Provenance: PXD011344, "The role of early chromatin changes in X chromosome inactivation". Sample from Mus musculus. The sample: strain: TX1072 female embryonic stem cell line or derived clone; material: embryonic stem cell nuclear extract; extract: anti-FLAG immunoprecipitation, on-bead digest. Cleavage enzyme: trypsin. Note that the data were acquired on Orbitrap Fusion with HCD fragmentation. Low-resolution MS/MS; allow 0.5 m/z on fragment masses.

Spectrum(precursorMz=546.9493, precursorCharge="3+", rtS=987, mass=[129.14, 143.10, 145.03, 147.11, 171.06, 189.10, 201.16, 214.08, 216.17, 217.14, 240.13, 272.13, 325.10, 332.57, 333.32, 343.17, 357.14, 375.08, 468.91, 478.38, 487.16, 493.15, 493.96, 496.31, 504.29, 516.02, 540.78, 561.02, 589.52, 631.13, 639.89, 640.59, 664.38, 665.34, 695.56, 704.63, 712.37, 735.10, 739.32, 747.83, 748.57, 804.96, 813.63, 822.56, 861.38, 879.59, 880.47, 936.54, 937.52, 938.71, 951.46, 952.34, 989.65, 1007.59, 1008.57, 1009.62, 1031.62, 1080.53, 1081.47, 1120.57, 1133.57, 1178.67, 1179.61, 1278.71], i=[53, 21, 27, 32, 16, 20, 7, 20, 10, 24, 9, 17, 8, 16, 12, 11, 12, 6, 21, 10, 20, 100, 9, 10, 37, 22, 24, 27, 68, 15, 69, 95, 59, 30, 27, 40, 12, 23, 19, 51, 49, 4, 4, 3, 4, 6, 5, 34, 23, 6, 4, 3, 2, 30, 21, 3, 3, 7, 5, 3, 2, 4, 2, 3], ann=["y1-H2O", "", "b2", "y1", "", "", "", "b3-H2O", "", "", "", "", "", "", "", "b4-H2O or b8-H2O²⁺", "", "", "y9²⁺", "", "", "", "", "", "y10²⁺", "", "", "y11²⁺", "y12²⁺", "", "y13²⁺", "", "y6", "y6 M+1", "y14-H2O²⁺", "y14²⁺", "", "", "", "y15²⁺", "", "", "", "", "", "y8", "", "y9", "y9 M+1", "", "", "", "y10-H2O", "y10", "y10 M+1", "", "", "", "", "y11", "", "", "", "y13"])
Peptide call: GSSETGLAGSKPFSSVK
Confidence in the match: confident, 99%
Not ruled out: none
Molecular formula: C70H115N19O26
Monoisotopic mass: 1637.8261 Da
Precursor mass error: +0.0 ppm
Explained intensity: 52%
Cleavages seen: 10 of 16
Source protein: Pleckstrin homology domain containing, family A member 5 (Plekha5, E9Q6H8)
Position in protein: 883-899
Protein's organism: Mus musculus
Measured neutral mass: 1637.826 Da
Order not fixed by the main ion series: G1-S2, S10-K11, P12-V16